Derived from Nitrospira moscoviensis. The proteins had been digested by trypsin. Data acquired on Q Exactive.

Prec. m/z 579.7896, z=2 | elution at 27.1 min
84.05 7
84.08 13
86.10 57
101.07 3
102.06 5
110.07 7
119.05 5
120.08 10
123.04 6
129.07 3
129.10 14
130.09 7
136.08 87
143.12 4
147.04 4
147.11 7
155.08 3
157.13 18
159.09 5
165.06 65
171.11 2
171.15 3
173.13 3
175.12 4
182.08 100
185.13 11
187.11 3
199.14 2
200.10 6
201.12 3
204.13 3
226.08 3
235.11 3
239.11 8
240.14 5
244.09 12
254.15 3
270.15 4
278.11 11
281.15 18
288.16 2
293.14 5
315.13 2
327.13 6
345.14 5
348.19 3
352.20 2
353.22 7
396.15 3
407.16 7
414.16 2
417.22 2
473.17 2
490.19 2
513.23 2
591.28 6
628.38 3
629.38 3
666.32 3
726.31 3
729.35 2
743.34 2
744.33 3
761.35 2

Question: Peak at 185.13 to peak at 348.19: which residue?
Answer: With a residue mass of 163.06, tyrosine (Y) matches the gap of 163.06.

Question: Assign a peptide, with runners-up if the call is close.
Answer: ALYNETSVVY (firm)

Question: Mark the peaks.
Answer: 182.08 [y1], 281.15 [y2], 185.13 [b2], 348.19 [b3], 591.28 [b5], 761.35 [b7-H2O], 157.13 [a2], 171.15 [internal-VV-CO], 187.11 [internal-SV], 199.14 [internal-VV], 226.08 [internal-NE-H2O], 244.09 [internal-NE], 270.15 [internal-TSV-H2O], 278.11 [internal-YN], 288.16 [internal-TSV], 327.13 [internal-NET-H2O], 345.14 [internal-NET], 407.16 [internal-YNE], 84.05 [imm(E-H2O)], 86.10 [imm(L/I)], 102.06 [imm(E)], 136.08 [imm(Y)]